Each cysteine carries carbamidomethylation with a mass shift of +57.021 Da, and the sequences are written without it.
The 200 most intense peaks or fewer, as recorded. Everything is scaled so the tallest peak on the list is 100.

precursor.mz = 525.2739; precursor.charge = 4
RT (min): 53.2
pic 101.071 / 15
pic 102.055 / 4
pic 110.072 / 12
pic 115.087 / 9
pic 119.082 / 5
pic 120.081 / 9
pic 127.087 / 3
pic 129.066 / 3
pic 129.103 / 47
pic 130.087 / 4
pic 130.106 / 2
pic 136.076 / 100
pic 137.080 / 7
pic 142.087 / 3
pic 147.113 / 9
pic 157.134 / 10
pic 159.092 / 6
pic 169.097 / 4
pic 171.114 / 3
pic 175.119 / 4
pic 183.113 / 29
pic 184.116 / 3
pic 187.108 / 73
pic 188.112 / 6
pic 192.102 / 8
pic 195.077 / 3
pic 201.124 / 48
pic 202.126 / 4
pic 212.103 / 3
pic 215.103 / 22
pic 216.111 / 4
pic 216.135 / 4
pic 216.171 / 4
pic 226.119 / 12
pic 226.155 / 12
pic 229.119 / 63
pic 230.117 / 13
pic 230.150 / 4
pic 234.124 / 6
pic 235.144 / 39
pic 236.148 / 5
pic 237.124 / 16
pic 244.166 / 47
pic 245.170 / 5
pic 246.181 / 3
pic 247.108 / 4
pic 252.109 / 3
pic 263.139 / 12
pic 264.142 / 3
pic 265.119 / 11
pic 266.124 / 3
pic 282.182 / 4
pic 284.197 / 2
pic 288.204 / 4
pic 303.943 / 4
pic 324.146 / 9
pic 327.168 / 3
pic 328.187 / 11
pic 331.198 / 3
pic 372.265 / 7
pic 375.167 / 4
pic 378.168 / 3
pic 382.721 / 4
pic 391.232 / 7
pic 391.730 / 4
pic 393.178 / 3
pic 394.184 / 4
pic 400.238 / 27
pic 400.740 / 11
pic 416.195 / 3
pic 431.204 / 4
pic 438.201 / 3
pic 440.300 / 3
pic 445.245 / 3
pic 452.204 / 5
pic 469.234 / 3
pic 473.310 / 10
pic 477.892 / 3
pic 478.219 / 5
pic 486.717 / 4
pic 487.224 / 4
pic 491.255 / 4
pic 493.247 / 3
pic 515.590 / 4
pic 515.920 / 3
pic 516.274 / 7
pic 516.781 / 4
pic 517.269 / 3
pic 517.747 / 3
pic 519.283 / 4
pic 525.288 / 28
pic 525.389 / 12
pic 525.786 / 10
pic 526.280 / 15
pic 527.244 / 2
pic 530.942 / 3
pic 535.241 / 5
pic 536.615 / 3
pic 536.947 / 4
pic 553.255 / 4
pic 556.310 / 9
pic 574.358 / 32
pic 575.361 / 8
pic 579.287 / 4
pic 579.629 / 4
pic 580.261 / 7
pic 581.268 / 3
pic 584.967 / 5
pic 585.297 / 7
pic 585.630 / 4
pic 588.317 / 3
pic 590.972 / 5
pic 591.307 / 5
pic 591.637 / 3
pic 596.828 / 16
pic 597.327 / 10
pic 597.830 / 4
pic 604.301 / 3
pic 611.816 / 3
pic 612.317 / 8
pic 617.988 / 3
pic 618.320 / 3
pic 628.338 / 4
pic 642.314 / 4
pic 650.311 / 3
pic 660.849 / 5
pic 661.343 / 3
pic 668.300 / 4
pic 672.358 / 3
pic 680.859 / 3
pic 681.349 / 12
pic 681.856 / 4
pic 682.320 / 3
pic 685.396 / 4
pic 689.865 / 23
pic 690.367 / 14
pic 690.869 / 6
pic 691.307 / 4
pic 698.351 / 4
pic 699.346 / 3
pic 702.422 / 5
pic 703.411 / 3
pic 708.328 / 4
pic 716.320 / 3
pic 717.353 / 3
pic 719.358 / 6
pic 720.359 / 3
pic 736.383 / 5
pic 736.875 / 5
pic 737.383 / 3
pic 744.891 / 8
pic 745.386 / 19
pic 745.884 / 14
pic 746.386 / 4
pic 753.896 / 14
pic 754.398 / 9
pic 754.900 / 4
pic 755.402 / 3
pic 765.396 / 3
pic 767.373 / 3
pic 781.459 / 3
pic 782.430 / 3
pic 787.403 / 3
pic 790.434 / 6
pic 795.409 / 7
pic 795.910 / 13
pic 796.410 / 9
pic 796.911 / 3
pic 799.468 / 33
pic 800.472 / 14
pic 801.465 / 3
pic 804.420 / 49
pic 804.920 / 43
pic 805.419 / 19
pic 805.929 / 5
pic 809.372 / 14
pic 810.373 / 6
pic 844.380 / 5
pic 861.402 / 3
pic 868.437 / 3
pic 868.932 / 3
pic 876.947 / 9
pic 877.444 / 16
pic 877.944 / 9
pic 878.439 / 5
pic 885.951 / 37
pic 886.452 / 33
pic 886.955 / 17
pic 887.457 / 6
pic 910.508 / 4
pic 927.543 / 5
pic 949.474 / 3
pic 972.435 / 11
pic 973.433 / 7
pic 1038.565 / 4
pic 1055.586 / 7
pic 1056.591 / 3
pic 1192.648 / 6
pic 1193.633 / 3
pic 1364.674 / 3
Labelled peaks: 147.11: y1 +K, 244.17: y2 +P, 372.27: y3 +K, 473.31: y4 +T, 574.36: y5 +T, 702.42: y6 +Q, 799.47: y7 +P, 400.24: y7(2+), 1055.59: y9 +QQ, 1192.65: y10 +H, 596.83: y10(2+), 689.87: y11(2+) +W, 753.90: y12(2+) +Q, 804.42: y13(2+) +T, 536.62: y13(3+), 885.95: y14(2+) +Y, 590.97: y14(3+), 229.12: b2 +LD, 328.19: b3 +V, 491.26: b4 +Y, 650.31: b10(2+), 129.10: y1-H2O, 130.09: y1-NH3, 226.16: y2-H2O, 685.40: y6-NH3, 781.46: y7-H2O, 391.23: y7-H2O(2+), 910.51: y8-NH3, 1038.57: y9-NH3, 588.32: y10-NH3(2+), 680.86: y11-H2O(2+), 681.35: y11-NH3(2+), 744.89: y12-H2O(2+), 745.39: y12-NH3(2+), 795.41: y13-H2O(2+), 795.91: y13-NH3(2+), 876.95: y14-H2O(2+), 877.44: y14-NH3(2+), 201.12: a2, 187.11: int. DV-CO, 215.10: int. DV, 226.12: int. QP, 230.15: int. TK, 235.14: int. VY-CO, 237.12: int. YT-CO, 247.11: int. YT-H2O, 263.14: int. VY, 265.12: int. YT, 266.12: int. HQ, 324.15: int. WH, 327.17: int. PQT, 331.20: int. TTK, 375.17: int. YTQ-H2O, 378.17: int. DVY, 393.18: int. YTQ, 394.18: int. HQQ, 416.20: int. TQW, 452.20: int. QWH, 553.26: int. TQWH, 556.31: int. PQTTK, 580.26: int. QWHQ, 101.07: immonium Q, 110.07: immonium H, 136.08: immonium Y, 159.09: immonium W, 130.11: y1-H2O M+1, 137.08: immonium Y M+1, 188.11: int. DV-CO M+1, 202.13: a2 M+1, 236.15: int. VY-CO M+1, 245.17: y2 M+1, 264.14: int. VY M+1, 391.73: y7-H2O(2+) M+1, 400.74: y7(2+) M+1, 536.95: y13(3+) M+1, 575.36: y5 M+1, 581.27: int. QWHQ M+1, 591.31: y14(3+) M+1, 591.64: y14(3+) M+2, 597.33: y10(2+) M+1, 597.83: y10(2+) M+2, 681.86: y11-NH3(2+) M+1, 690.37: y11(2+) M+1, 690.87: y11(2+) M+2, 745.88: y12-NH3(2+) M+1, 746.39: y12-NH3(2+) M+2, 754.40: y12(2+) M+1, 754.90: y12(2+) M+2, 755.40: y12(2+) M+3, 796.41: y13-NH3(2+) M+1, 796.91: y13-NH3(2+) M+2, 800.47: y7 M+1, 804.92: y13(2+) M+1, 805.42: y13(2+) M+2, 877.94: y14-NH3(2+) M+1, 878.44: y14-NH3(2+) M+2, 886.45: y14(2+) M+1, 886.96: y14(2+) M+2, 887.46: y14(2+) M+3, 1056.59: y9 M+1
Leading candidate: LDVYTQWHQQPQTTKPK (99%)
Modifications: none
Calculated monoisotopic mass: 2097.0643 Da
Error: +1.0 ppm
Intensity explained: 73%
Bonds covered: 14 of 16
Protein: Palladin (Palld, Q9ET54)
Precursor neutral mass: 2097.066 Da
Residues the ladder does not order: L1-D2

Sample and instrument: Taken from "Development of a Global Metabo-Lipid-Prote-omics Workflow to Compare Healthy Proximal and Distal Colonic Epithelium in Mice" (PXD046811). The material is from Mus musculus. Sample conditions: genotype: wild type; health: healthy. The enzyme used for digestion was trypsin. Spectra were recorded on Q Exactive HF-X using HCD fragmentation.